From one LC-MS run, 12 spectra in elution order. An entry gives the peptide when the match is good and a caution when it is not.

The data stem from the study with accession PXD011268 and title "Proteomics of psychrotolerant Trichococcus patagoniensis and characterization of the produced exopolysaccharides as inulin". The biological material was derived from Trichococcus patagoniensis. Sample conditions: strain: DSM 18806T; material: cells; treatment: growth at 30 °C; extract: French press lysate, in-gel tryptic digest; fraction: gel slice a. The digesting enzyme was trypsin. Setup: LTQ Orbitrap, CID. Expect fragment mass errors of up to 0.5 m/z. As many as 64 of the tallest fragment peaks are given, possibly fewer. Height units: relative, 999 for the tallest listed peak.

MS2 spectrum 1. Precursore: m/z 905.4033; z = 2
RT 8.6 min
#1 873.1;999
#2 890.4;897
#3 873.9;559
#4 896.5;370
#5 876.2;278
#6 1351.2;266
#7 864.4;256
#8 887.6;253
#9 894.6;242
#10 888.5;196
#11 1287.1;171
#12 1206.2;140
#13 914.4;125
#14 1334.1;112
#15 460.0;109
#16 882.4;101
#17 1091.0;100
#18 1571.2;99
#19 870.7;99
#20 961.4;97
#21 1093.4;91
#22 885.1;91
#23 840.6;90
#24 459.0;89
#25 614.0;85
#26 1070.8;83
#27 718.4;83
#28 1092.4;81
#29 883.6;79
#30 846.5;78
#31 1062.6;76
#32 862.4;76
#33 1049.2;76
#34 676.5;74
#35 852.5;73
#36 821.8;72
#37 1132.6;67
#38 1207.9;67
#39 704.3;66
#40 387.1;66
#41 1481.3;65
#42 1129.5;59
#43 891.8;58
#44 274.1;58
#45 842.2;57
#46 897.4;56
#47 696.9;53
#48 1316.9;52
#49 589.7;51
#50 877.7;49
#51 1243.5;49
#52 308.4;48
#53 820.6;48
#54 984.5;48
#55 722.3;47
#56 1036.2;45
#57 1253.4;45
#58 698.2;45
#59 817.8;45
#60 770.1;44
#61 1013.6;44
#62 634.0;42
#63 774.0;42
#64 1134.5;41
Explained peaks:
y2	274.1
y4	459.0
b4	460.0
y6-NH3	614.0
y7	718.4
precursor-H2O^2	896.5
b9	1092.4
b12-NH3	1334.1
b12	1351.2
y13	1481.3
Ranking:
#1 KAEMQDM(+15.99)QNSGN(+0.98)GQVR (30%)
Neutral mass: 1808.792 Da

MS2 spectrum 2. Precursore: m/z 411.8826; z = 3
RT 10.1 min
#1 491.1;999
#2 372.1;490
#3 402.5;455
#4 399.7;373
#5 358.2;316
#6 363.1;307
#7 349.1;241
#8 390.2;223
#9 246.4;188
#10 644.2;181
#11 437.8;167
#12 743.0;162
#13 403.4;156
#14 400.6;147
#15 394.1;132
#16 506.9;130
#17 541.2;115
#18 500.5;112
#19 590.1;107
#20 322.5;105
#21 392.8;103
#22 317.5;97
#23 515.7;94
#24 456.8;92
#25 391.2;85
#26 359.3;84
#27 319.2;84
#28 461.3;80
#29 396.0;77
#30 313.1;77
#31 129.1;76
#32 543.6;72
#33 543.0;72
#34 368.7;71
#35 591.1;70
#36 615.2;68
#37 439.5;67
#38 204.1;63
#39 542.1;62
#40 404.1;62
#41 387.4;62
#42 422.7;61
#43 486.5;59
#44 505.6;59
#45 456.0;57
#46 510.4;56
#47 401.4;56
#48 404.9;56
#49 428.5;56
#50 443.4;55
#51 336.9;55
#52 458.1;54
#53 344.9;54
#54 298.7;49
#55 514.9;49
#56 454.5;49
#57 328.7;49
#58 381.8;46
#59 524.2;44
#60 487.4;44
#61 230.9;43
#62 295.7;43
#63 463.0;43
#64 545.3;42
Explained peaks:
y2	204.1
y5^2	246.4
y6^2	295.7
y3	319.2
b6^2	322.5
b7-H2O^2	363.1
b7^2	372.1
y4	390.2
b8^2	422.7
b9^2	458.1
y5	491.1
b10-H2O^2	506.9
b10^2	515.7
y6	590.1
b6	644.2
Ranking:
#1 LKN(+0.98)ADTVTADGK (90%)
Mods: deamidation on N3; Theoretical neutral mass: 1232.6248 Da; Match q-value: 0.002; Neutral mass: 1232.626 Da

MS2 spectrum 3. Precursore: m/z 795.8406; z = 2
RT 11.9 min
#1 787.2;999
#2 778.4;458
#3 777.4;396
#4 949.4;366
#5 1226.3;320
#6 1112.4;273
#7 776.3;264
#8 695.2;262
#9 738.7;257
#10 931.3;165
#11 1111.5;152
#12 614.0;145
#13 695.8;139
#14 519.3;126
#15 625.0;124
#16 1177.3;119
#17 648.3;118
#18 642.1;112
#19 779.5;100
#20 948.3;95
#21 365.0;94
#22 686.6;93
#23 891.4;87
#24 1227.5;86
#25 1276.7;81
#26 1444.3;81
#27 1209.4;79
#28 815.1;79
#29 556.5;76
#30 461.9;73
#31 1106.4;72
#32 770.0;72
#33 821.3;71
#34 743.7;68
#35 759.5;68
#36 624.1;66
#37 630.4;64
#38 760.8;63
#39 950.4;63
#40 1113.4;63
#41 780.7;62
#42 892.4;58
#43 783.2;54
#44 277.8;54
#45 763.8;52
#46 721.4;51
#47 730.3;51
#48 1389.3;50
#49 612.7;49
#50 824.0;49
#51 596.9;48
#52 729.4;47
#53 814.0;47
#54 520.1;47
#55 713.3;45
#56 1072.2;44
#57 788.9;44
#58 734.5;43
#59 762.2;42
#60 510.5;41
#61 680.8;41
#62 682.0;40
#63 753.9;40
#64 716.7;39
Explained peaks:
b3	365.0
y4	519.3
y4 M+1	520.1
y10^2 or a5	614.0
b5-H2O	624.1
b5-NH3	625.0
b5	642.1
y5	648.3
y11^2	695.2
y12^2	738.7
y6	777.4
precursor-H2O^2	787.2
y8-H2O	931.3
y8	949.4
y8 M+1	950.4
b9	1072.2
y9	1112.4
y9 M+1	1113.4
y10-NH3	1209.4
y10	1226.3
y10 M+1	1227.5
b12	1444.3
Ranking:
#1 NSYNYGDQ(+0.98)ESREK (90%)
Mods: deamidation on Q8; Theoretical neutral mass: 1589.6594 Da; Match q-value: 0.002; Neutral mass: 1589.667 Da

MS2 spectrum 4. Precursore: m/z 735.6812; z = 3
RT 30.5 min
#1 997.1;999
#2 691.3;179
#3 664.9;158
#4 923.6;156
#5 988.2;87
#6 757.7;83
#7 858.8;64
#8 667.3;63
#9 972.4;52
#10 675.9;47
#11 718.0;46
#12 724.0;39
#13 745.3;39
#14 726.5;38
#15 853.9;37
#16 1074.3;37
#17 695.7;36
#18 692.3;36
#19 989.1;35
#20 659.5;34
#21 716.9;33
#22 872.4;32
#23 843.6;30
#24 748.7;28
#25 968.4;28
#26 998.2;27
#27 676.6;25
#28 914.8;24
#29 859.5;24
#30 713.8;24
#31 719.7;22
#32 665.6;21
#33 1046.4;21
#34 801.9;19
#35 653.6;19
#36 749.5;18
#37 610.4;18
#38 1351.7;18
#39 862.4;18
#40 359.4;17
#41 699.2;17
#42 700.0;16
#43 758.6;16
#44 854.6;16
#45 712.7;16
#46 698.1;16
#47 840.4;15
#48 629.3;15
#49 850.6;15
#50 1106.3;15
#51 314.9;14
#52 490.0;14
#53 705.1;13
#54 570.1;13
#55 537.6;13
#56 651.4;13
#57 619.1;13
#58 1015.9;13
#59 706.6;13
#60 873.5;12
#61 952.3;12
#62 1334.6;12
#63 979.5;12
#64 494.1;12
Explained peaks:
y16^3	664.9
y6	691.3
y6 M+1	692.3
y12^2	745.3
b12^2	757.7
y14^2	858.8
b7	872.4
b7 M+1	873.5
y15^2	923.6
y8	968.4
b16^2	972.4
y16-H2O^2 or y16-NH3^2	988.2
y16^2	997.1
y17^2	1046.4
b9	1074.3
Ranking:
#1 LVFENLRN(+0.98)SYNYGDQESR (85%)
#2 LVFENLRNSYN(+0.98)YGDQESR (5%)
Mods: deamidation on N8; Theoretical neutral mass: 2204.0134 Da; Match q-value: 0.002; Neutral mass: 2204.022 Da

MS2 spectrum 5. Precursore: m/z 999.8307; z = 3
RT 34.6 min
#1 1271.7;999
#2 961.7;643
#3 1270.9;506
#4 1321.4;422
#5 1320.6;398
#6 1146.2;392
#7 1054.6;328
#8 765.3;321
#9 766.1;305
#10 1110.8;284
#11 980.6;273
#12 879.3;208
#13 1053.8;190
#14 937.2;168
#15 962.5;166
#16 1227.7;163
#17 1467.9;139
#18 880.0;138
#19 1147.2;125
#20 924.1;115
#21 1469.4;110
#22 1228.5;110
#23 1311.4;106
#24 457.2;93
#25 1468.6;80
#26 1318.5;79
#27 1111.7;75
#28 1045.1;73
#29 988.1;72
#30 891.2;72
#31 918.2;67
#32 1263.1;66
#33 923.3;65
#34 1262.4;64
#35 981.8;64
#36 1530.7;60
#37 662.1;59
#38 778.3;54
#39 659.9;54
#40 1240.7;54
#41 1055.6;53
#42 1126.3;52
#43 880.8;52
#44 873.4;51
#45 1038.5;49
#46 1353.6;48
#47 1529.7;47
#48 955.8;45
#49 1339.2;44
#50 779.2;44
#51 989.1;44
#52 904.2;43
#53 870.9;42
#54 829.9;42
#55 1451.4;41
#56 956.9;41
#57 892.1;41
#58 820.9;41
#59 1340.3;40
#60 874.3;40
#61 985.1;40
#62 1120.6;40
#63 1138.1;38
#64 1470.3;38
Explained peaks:
b4	457.2
y12^2	659.9
y14^2	765.3
b7	778.3
y15^2	829.9
b8-H2O	873.4
y16^2	879.3
y17^2	937.2
y26^3	961.7
y18^2	980.6
b9	1038.5
y19^2	1053.8
y20^2	1110.8
y10	1120.6
y21^2	1146.2
y22^2	1227.7
b11	1240.7
y23^2	1270.9
b24^2	1311.4
y12	1318.5
y24^2	1320.6
b13	1468.6
y14	1529.7
Ranking:
#1 N(+0.98)NKVSYAIFSDVEPNPTTDTVNRGTEK (60%)
#2 NN(+0.98)KVSYAIFSDVEPNPTTDTVNRGTEK (35%)
Neutral mass: 2996.470 Da

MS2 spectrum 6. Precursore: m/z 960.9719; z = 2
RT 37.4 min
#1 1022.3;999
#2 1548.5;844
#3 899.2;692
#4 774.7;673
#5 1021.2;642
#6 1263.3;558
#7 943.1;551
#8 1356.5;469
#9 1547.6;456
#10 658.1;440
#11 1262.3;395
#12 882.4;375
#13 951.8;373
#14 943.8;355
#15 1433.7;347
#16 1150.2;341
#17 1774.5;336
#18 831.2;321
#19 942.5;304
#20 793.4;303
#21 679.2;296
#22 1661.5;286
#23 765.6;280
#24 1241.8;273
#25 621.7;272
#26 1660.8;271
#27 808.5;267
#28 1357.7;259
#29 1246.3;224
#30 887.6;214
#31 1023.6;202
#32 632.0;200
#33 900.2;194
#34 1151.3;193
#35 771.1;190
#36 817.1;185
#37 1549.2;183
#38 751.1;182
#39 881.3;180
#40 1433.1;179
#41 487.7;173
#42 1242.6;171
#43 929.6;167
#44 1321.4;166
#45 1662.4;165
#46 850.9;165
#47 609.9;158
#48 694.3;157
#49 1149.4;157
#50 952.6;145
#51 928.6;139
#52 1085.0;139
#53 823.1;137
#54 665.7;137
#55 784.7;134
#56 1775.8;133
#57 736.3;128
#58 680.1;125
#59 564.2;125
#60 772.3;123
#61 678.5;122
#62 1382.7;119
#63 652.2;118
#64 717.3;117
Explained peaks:
y6	658.1
b13^2	717.3
y13^2	736.3
y7	771.1
y7 M+1	772.3
b14^2	774.7
y14^2	793.4
b15^2	831.2
y15^2	850.9
y8-H2O	881.3
y8	899.2
y8 M+1	900.2
precursor-H2O^2	951.8
b9	1022.3
b10	1150.2
b10 M+1	1151.3
y11	1241.8
b11-NH3	1246.3
b11	1263.3
y12	1356.5
y12 M+1	1357.7
b13	1433.7
b14	1548.5
b15	1661.5
b15 M+1	1662.4
b16	1774.5
Ranking:
#1 YGN(+0.98)NDDRADQIGIDLLK (80%)
#2 YGNN(+0.98)DDRADQIGIDLLK (15%)
Neutral mass: 1919.929 Da

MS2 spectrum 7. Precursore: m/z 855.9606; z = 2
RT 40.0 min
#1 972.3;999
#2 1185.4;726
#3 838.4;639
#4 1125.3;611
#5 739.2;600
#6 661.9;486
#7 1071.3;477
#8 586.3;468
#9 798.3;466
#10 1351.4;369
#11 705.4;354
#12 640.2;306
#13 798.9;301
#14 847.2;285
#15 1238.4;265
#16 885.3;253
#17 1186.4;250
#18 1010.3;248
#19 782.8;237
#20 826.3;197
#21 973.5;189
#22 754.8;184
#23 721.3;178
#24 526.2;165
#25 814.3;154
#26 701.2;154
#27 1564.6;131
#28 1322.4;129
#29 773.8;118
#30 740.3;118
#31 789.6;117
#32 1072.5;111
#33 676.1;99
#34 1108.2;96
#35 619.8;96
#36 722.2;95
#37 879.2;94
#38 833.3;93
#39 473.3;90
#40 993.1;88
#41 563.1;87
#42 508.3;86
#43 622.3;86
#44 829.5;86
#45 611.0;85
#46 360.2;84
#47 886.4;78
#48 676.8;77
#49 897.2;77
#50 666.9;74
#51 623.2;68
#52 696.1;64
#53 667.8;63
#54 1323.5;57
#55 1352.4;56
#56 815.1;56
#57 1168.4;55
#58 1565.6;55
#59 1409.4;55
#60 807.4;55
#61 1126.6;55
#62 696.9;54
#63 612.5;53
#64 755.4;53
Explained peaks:
y3	360.2
y4	473.3
b5	526.2
b11^2	563.1
y5	586.3
b12^2	619.8
b6-H2O	622.3
b6	640.2
y12^2	661.9
b13^2	676.1
y6	701.2
y13^2	705.4
b7-H2O	721.3
b7	739.2
b7 M+1	740.3
y14^2	754.8
b15^2	782.8
y15^2	798.3
y7	814.3
y7 M+1	815.1
b8	826.3
b9-H2O	879.2
y8	885.3
y8 M+1	886.4
b9	897.2
y9	972.3
b10	1010.3
y10	1071.3
y10 M+1	1072.5
b11-NH3	1108.2
b11	1125.3
y11-NH3	1168.4
y11	1185.4
y11 M+1	1186.4
b12	1238.4
y12	1322.4
b13	1351.4
b13 M+1	1352.4
y13	1409.4
b15	1564.6
b15 M+1	1565.6
Ranking:
#1 N(+0.98)SVSHNVSALDLLNVK (95%)
Mods: deamidation on N1; Theoretical neutral mass: 1709.8948 Da; Neutral mass: 1709.907 Da

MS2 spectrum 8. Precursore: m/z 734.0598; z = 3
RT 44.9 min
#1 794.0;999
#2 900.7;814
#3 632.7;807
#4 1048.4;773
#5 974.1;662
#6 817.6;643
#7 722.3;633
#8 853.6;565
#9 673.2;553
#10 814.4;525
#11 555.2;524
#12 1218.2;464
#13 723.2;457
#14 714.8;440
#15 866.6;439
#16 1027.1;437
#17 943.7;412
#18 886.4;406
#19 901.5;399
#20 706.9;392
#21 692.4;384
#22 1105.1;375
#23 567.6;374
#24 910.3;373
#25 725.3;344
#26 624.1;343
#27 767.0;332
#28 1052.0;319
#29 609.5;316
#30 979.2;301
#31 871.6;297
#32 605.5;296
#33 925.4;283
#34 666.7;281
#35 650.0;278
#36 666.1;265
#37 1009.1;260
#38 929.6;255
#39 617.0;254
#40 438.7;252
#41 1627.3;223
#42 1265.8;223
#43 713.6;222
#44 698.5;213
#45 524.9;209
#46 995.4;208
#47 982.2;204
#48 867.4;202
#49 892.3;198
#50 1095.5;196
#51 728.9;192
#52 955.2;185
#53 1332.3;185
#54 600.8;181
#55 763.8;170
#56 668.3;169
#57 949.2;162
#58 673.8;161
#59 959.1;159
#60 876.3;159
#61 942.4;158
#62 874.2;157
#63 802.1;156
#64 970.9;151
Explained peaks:
b10^2	524.9
y5	555.2
b12-H2O^2	600.8
b12^2	609.5
b13^2	666.1
y6	668.3
y15^2 or b15^2	767.0
b16-H2O^2	814.4
b17^2	866.6
b18^2	910.3
y9	982.2
y19^2	995.4
b20^2	1027.1
b10	1048.4
y20^2	1052.0
y10	1095.5
b12	1218.2
Ranking:
#1 PIETPEGPNIGLINSLSSYAK (90%)
Mods: none; Theoretical neutral mass: 2199.1423 Da; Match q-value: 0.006; Neutral mass: 2199.158 Da

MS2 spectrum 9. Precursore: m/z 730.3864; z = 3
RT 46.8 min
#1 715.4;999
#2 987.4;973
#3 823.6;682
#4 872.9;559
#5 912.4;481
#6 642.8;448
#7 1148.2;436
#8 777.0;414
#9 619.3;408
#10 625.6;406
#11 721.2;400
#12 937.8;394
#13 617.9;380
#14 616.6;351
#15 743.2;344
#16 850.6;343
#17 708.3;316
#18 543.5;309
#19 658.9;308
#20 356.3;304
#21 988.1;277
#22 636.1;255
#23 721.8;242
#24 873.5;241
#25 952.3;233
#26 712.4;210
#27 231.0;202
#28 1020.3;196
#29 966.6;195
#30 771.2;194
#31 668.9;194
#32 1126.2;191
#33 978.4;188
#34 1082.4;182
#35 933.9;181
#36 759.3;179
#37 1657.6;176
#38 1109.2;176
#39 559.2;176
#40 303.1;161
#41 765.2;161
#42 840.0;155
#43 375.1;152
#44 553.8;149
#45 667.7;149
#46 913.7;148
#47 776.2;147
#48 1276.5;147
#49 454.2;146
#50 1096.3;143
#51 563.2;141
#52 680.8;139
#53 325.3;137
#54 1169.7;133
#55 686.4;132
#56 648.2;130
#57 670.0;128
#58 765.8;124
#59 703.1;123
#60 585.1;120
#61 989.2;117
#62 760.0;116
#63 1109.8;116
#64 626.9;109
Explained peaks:
y3	303.1
b5	543.5
y10^2	585.1
y6	636.1
y11^2 or y17^3	658.9
b12^2	712.4
y12^2	715.4
b7	759.3
y7	765.2
b13^2	777.0
y14^2	823.6
b14^2	850.6
y15^2	872.9
y8	912.4
y17^2	987.4
y10	1169.7
Ranking:
#1 TITKVTDLFEKFEFGEAGR isolated at M+1 (99%)
Mods: none; Theoretical neutral mass: 2187.1212 Da; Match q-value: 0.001; Neutral mass: 2188.137 Da (M+1 peak)

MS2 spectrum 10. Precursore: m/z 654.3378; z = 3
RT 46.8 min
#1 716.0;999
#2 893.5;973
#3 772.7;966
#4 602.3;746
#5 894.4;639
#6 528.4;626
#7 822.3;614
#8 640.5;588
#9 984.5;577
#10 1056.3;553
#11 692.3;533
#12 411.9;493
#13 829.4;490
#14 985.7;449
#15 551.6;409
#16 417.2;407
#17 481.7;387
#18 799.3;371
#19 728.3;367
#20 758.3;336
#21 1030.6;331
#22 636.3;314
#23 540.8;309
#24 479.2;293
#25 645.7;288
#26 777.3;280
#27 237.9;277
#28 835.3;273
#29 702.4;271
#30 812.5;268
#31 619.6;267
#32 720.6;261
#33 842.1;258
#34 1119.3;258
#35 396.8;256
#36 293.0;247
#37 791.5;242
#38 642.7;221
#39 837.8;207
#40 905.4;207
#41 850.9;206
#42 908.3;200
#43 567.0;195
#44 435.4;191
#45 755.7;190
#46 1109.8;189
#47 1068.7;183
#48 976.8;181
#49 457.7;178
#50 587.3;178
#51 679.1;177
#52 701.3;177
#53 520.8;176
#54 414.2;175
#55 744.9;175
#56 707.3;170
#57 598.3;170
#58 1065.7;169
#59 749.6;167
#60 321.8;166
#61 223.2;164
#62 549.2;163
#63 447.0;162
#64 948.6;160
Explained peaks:
b8^2	411.9
y3	417.2
b11^2	602.3
b13-H2O^2	707.3
y6	758.3
b14^2	772.7
b8	822.3
b15^2	829.4
y7	905.4
Ranking:
#1 N(+0.98)GLHTNALYAFNNILER (85%)
#2 NGLHTN(+0.98)ALYAFNNILER (5%)
Mods: deamidation on N1; Theoretical neutral mass: 1959.9803 Da; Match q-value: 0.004; Neutral mass: 1959.992 Da

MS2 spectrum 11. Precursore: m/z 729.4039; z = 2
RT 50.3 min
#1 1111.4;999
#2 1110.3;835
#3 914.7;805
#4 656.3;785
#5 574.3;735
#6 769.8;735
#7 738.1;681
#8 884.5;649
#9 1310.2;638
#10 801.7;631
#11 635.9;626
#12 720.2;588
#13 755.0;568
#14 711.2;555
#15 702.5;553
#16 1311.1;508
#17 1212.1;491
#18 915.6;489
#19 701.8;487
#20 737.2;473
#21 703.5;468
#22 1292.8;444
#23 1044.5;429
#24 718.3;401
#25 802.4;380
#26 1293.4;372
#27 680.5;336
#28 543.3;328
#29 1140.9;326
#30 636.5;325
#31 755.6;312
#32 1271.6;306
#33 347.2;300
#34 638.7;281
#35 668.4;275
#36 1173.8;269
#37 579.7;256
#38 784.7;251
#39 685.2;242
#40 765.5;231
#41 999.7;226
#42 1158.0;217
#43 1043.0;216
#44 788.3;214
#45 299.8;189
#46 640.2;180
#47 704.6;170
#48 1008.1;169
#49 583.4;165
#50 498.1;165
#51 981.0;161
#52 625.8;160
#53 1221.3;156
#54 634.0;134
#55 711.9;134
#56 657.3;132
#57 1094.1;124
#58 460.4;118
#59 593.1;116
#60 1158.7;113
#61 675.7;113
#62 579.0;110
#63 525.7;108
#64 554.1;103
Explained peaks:
y3	347.2
y4	460.4
b5	543.3
y5	574.3
y10^2	579.7
y11^2	636.5
b6	656.3
b6 M+1	657.3
precursor-H2O^2	720.2
y7	802.4
b8	884.5
y9	1044.5
b10	1111.4
y11	1271.6
Ranking:
#1 DALNELVQ(+0.98)NLTVK (95%)
Mods: deamidation on Q8; Theoretical neutral mass: 1456.7773 Da; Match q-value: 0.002; Neutral mass: 1456.793 Da

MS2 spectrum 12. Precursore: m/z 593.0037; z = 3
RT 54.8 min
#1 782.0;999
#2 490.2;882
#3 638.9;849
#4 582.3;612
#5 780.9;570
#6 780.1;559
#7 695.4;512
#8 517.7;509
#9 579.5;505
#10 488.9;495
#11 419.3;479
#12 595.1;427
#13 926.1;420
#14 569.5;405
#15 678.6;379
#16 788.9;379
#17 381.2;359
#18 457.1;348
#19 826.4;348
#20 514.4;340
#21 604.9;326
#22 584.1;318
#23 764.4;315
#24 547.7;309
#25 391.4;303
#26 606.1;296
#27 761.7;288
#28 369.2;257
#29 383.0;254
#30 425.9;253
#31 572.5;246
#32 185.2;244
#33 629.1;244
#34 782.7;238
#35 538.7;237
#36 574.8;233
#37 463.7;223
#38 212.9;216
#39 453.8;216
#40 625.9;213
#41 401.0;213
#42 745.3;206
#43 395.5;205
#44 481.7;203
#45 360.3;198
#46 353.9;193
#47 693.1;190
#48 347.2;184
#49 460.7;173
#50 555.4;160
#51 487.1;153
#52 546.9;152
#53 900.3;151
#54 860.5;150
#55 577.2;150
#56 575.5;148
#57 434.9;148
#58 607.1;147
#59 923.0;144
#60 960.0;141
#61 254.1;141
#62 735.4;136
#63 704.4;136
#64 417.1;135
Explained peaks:
y6^2	360.3
b4	369.2
b8-H2O^2	381.2
y3	419.3
y7^2	425.9
b9^2	463.7
y4	490.2
y9^2	547.7
y12^2	704.4
Ranking:
#1 VVGILLSPFMTQAPFR isolated at M+1 (98%)
Mods: none; Theoretical neutral mass: 1774.9804 Da; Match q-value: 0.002; Neutral mass: 1775.989 Da (M+1 peak)